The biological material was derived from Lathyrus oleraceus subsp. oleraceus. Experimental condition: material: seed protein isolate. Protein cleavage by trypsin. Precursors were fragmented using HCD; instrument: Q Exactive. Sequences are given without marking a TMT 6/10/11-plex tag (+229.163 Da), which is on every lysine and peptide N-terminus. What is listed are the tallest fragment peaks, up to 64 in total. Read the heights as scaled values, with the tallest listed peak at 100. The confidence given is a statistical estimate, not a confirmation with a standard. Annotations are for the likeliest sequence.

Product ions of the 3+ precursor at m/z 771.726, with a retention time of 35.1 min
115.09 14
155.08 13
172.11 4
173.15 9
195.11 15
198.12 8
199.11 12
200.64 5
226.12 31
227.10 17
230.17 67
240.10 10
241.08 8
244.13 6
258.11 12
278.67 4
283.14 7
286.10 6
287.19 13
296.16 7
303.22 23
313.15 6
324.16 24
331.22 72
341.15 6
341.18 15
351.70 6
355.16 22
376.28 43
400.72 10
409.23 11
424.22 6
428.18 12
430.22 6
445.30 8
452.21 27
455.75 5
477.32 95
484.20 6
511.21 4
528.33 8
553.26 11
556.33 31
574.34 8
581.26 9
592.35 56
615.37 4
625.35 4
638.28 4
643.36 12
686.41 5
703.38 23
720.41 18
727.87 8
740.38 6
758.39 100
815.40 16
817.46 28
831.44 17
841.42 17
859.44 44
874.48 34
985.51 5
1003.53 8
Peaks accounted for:
b5	758.39
y2	477.32
b1	331.22
tag ion	230.17
y3	592.35
b6	859.44
y1	376.28
y6	874.48
internal PQ	226.12
b3	556.33
y5	817.46
internal PPEQ	452.21
internal PPE	324.16
a1	303.22
y4-NH3	703.38
internal PEQ	355.16
y4	720.41
a6	831.44
b6-H2O	841.42
internal PE	227.10
internal PP	195.11
internal GP	155.08
internal TP	199.11
b4	643.36
internal EQ	258.11
internal PQSD	428.18
y5 2+	409.23
internal EQ-H2O	240.10
y5-NH3 2+	400.72
internal PPEQE	581.26
internal PQ-CO	198.12
a3	528.33
y7	1003.53
y11 2+	727.87
y3-H2O	574.34
internal GPQ	283.14
internal TPP	296.16
b5-H2O	740.38
internal PQD	341.15
internal PQS	313.15
y4-H2O 2+	351.70
internal PEQE	484.20
y7-H2O	985.51
a4	615.37
b4-H2O	625.35
internal PPEQEG	638.28
Shortlist:
* TPQSDTPPEQEGPQDTK, 99%
PTMs: only the fixed ones; Chemical formula: C92[13C]8H159N23[15N]2O37; Share of listed intensity explained: 87%; Backbone bonds with an ion: 12 of 16; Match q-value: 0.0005; Species: Pisum sativum